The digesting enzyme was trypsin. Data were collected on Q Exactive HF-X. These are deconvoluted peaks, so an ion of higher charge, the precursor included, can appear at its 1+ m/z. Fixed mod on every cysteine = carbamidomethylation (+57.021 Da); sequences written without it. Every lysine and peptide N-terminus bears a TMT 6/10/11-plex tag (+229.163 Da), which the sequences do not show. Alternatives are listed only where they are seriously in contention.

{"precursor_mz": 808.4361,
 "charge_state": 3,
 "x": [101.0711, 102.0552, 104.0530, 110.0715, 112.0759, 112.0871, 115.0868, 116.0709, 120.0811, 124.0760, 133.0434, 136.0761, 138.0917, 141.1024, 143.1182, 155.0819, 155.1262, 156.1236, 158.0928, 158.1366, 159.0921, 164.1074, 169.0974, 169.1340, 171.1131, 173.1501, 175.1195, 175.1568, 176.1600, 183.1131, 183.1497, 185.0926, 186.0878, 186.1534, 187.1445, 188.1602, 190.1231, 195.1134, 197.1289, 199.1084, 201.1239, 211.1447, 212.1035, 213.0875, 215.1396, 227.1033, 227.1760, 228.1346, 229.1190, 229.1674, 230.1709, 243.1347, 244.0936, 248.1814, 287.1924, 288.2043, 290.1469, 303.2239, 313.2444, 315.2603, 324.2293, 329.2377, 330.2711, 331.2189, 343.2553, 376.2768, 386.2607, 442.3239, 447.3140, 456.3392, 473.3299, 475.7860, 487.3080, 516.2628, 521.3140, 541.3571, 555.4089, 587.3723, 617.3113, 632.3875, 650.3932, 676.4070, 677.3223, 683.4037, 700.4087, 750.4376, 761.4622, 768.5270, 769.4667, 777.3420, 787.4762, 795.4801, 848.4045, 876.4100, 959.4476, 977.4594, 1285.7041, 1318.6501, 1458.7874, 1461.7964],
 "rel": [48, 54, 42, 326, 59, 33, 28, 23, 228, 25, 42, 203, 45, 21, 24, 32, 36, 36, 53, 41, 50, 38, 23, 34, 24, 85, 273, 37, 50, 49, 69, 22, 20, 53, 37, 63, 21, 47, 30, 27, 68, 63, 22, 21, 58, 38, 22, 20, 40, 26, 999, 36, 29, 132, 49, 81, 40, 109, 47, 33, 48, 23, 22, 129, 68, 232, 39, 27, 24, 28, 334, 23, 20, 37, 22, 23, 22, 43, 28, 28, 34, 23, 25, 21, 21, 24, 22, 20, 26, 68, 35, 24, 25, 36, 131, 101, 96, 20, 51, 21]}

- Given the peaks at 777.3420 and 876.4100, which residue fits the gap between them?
  Measured gap 99.0680 versus residue mass 99.0684: a match to valine (V).

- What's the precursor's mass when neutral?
  (m/z − 1.00728) × 3 = 2422.286 Da.

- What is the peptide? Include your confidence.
  * NGDTCVTLLDLELYNPK (98%)

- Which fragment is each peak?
  Imm-E = 102.0552, Imm-C(cam) = 133.0434, Imm-Y = 136.0761, tag ion = 230.1709, y1 = 376.2768, y2 = 473.3299, b3 = 516.2628, y3 = 587.3723, b4 = 617.3113, y4 = 750.4376, b5 = 777.3420, b6 = 876.4100, b7-H2O = 959.4476, b7 = 977.4594, b10 = 1318.6501

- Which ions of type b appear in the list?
  b3, b4, b5, b6, b7 and b10.

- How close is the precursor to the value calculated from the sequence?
  Error in ppm: +1.9 (calculated m/z 808.4346).